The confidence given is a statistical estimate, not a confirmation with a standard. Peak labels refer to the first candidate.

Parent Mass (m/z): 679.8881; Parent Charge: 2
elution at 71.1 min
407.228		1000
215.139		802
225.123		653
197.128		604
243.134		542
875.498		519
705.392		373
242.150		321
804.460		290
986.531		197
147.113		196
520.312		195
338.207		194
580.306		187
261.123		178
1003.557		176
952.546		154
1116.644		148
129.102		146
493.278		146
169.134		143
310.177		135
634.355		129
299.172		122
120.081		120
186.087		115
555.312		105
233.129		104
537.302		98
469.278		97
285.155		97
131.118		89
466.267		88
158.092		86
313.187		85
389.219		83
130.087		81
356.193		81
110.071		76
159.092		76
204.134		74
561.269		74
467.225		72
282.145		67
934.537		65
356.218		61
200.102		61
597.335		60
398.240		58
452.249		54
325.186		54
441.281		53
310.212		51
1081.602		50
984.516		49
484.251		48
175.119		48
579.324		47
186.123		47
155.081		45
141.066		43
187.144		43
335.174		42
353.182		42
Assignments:
147.113,y1 +K
310.177,y2 +Y
407.228,y3 +P
520.312,y4 +L
634.355,y5 +N
705.392,y6 +A
804.460,y7 +V
875.498,y8 +A
1003.557,y9 +Q
1116.644,y10 +L
243.134,b2 +(ac)-SL
356.218,b3 +L
555.312,b5 +QA
952.546,b9
129.102,y1-H2O
130.087,y1-NH3
389.219,y3-H2O
986.531,y9-NH3
225.123,b2-H2O
338.207,b3-H2O
466.267,b4-H2O
537.302,b5-H2O
934.537,b9-H2O
215.139,a2
158.092,internal AN-CO
186.087,internal AN
200.102,internal QA
233.129,internal PY-CO
242.150,internal LQ
261.123,internal PY
285.155,internal VAN
299.172,internal QAV
313.187,internal LQA
325.186,internal NLP
356.193,internal AVAN
398.240,internal VANL
First choice: (ac)-SLLQAVANLPYK
Probability correct: 99%
Modified residues: acetylation on the N-terminus; Protein's organism: Homo sapiens; Precursor neutral mass: 1357.762 Da; Order taken from the database: S1-L2

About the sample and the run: Origin (species): Homo sapiens. Recorded for this sample: clinical group: histologically normal; time: adult; material: testis; extract: SDS-PAGE gel protein fractionation; method: gel fractionation, LTQ Orbitrap Elite; fraction: 03. Digestion protease: trypsin. Fragmentation: HCD.